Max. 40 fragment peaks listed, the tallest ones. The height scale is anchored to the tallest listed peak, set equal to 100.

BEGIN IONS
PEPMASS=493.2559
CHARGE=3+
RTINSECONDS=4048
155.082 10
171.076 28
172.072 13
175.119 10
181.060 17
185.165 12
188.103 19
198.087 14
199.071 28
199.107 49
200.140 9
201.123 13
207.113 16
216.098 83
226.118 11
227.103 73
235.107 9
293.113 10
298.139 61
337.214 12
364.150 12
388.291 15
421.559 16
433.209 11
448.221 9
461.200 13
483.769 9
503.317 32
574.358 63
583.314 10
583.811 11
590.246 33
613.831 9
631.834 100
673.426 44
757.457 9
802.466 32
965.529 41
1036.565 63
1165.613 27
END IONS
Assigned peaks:
y11++: 631.834
b2: 216.098
int PE: 227.103
y9: 1036.565
y5: 574.358
int PEA: 298.139
int PE-CO: 199.107
y6: 673.426
y8: 965.529
int PEAYE: 590.246
y4: 503.317
y7: 802.466
b2-NH3: 199.071
y10: 1165.613
a2: 188.103
y11+++: 421.559
int AY-CO: 207.113
y3: 388.291
b2-H2O: 198.087
int PEAY: 461.200
int EAY: 364.150
y6++: 337.214
y10++ M+1: 583.811
y10++: 583.314
int YE: 293.113
int AY: 235.107
Ranking:
* TNPEAYEVADKLK [0.99]
Modified residues: none | Calculated monoisotopic mass: 1476.7460 Da | Mass error: -0.1 ppm | Intensity explained: 84% | Bond coverage: 9 of 12 | Measured neutral mass: 1476.746 Da

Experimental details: organism=Aquifex aeolicus. Sample details: strain: VF5; material: cells; medium: SME mineral medium with H2/CO2 and thiosulfate; time: late exponential phase; extract: soluble fraction. Enzymatic digestion was performed using trypsin. Instrument used: Q Exactive. Fragmentation used: HCD.